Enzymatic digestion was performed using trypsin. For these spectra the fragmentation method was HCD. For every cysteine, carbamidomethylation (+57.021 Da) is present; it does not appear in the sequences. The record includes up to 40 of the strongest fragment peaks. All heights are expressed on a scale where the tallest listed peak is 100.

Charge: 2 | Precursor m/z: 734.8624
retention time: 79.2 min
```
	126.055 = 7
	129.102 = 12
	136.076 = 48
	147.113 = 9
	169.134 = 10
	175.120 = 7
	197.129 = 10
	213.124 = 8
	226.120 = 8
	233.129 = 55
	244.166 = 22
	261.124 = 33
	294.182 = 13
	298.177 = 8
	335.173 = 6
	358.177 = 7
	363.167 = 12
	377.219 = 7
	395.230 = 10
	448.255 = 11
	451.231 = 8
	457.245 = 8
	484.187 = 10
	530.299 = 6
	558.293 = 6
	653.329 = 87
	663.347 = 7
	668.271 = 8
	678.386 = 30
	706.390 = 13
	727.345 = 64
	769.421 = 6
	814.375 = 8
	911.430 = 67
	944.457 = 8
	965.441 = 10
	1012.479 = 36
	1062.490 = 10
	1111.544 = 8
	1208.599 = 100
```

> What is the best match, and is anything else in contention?
YPPVTPSPPCQ[Deamidated]PK - 99%

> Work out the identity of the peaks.
129.102  y1-H2O
136.076  imm(Y)
147.113  y1
169.134  int PV-CO
197.129  int PV
233.129  a2
244.166  y2
261.124  b2
294.182  int PPV
298.177  int PVT
358.177  b3
395.230  int PPVT
457.245  b4
484.187  int PPCQ[Deamidated]
530.299  a5
558.293  b5
653.329  y12++
668.271  int PSPPCQ[Deamidated]
727.345  y6
814.375  y7
911.430  y8
1012.479  y9
1111.544  y10
1208.599  y11

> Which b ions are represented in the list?
b2, b3, b4 and b5.

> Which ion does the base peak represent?
m/z 1208.599 is y11: the last 11 residues (PVTPSPPCQPK), charge 1+.

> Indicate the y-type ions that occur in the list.
y1, y2, y6, y7, y8, y9, y10, y11 and y12.